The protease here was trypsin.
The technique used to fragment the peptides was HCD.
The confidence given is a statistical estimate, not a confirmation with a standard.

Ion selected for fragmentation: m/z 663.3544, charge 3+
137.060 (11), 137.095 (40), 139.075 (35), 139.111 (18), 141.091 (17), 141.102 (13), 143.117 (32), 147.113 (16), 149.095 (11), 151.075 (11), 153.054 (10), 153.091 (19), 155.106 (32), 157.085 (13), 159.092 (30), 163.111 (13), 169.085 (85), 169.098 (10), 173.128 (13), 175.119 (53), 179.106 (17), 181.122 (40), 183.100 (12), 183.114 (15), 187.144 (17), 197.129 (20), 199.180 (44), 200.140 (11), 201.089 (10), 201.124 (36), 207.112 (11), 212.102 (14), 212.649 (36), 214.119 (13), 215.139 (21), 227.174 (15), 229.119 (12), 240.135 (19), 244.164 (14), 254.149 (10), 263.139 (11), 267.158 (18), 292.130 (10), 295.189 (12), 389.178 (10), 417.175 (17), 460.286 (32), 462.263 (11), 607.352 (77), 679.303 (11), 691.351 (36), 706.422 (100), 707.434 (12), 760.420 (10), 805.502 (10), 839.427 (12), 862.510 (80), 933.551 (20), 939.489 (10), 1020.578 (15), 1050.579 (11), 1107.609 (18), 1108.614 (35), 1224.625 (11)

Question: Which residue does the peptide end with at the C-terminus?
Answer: Arginine, symbol R.

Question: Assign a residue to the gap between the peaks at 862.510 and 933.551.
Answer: The match is alanine (A): gap 71.041, residue mass 71.037.

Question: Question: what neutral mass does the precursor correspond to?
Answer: Result 1987.041 Da; calc: (m/z − 1.00728) × 3.

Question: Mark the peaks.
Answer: y(1) = 175.119; b(4)-H2O = 417.175; y(4) = 460.286; y(5) = 607.352; b(6)-H2O = 679.303; y(6) = 706.422; y(8) = 862.510; y(9) = 933.551; y(10) = 1020.578; y(11) = 1107.609

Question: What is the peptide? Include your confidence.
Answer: ESAFVYAISSAGVVFAITR (0.99)

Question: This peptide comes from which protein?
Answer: Protein Wnt-2 (WNT2, P09544), residues 107 to 125.

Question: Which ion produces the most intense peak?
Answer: It is y(6) at m/z 706.422: the last 6 residues (VFAITR), charge 1+.

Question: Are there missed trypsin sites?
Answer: No missed cleavages.